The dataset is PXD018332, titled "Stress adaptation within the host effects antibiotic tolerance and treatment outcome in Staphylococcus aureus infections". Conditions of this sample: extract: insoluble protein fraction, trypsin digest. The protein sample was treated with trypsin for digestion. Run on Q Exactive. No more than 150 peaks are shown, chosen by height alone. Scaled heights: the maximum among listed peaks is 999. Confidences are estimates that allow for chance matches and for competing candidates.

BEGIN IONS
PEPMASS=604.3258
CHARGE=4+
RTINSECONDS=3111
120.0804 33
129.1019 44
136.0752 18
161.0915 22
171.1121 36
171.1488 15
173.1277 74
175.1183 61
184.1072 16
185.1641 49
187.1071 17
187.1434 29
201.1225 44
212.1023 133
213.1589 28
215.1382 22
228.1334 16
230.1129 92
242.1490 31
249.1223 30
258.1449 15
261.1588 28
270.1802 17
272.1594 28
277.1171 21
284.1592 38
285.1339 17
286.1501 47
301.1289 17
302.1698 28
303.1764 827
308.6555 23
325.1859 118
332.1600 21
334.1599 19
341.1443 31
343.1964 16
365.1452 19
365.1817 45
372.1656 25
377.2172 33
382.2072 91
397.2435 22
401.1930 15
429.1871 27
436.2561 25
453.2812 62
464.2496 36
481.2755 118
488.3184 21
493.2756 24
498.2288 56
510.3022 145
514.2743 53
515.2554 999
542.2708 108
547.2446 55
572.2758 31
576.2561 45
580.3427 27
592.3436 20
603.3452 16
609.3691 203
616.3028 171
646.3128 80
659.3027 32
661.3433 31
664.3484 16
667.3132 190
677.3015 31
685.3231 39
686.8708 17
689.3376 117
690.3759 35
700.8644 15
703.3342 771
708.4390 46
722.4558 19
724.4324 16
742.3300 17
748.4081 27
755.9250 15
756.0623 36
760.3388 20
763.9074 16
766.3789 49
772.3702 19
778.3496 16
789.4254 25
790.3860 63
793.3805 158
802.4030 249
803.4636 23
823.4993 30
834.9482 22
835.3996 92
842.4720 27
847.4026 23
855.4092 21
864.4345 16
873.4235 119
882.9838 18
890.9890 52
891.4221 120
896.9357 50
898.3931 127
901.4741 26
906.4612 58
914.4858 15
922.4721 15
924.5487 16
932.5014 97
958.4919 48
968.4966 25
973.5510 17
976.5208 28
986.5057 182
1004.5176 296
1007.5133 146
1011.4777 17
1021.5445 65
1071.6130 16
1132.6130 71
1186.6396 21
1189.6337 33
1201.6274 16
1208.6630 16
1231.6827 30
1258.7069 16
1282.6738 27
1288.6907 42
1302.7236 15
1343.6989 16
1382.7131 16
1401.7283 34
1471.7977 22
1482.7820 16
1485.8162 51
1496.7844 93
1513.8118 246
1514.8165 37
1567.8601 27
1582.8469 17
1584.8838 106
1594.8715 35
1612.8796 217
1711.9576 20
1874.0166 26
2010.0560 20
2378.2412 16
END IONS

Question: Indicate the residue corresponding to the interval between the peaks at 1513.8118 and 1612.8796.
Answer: gap=99.0678; residue=valine (V); residue mass=99.0684

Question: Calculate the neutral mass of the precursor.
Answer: Computed: 2413.274 Da. Method: (m/z − 1.00728) × 4.

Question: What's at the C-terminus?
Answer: Arginine (R).

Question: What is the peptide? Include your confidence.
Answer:
1. IGAYHFTTIKPNLGVVSTPDQR | near certain, 99%

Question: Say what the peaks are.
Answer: 175.12 y1, 303.18 y2, 515.26 y4, 616.30 y5, 308.66 y5^2+, 703.33 y6, 802.40 y7, 901.47 y8, 958.49 y9, 1282.67 y12, 2010.06 y18, 171.11 b2, 242.15 b3, 542.27 b5, 689.34 b6, 790.39 b7, 1004.52 b9, 1132.61 b10, 1343.70 b12, 1513.81 b14, 1612.88 b15, 1711.96 b16, 286.15 y2-NH3, 498.23 y4-NH3, 685.32 y6-H2O, 772.37 b7-H2O, 873.42 b8-H2O, 986.51 b9-H2O, 1496.78 b14-NH3, 748.41 b14-H2O^2+, 1594.87 b15-H2O, 890.99 b17-H2O^2+, 514.27 a5, 661.34 a6, 976.52 a9, 1485.82 a14, 1584.88 a15, 184.11 int(PN-CO), 187.11 int(VS), 187.14 int(TI-CO), 212.10 int(PN), 215.14 int(TI), 228.13 int(NL), 249.12 int(FT), 270.18 int(LGV), 285.13 int(HF), 301.13 int(YH), 325.19 int(PNL), 341.14 int(PDQ), 343.20 int(GVVS), 372.17 int(AYH), 382.21 int(PNLG), 429.19 int(GAYH), 453.28 int(IKPN), 481.28 int(PNLGV), 580.34 int(PNLGVV), 120.08 imm F, 136.08 imm Y, 1514.82 b14 isotope
Probably mixed in: FEELSDSLIR (2+), giving 277.12 b2, 488.32 y4, 603.35 y5, 690.38 y6, 803.46 y7, 932.50 y8